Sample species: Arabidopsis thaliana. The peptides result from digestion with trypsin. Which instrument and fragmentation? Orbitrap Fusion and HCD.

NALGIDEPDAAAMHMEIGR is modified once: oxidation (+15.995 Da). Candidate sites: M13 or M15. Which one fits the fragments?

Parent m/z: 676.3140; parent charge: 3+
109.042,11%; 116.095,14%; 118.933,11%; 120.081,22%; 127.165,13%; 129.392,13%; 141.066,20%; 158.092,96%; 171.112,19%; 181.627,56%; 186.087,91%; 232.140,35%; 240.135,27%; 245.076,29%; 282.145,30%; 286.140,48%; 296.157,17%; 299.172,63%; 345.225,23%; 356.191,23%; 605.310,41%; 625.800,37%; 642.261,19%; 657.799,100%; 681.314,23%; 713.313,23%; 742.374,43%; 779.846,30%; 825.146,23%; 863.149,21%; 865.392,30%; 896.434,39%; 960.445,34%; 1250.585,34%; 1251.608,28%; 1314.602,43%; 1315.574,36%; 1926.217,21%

The modification is on M13: NALGIDEPDAAAM(ox)HMEIGR. Agreement with y5 at 605.310 and y6 at 742.374 is found for M13 but not for M15.

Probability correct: 99%
Interpreted peaks:
mz,ion
232.140,y2
345.225,y3
605.310,y5
742.374,y6
960.445,y8
1314.602,y12
657.799,y12++
779.846,y14++
186.087,b2
299.172,b3
356.191,b4
625.800,y12-CH4SO++
713.313,y13-H2O++
282.145,b3-NH3
158.092,a2
171.112,int LG
245.076,int DE
286.140,int GID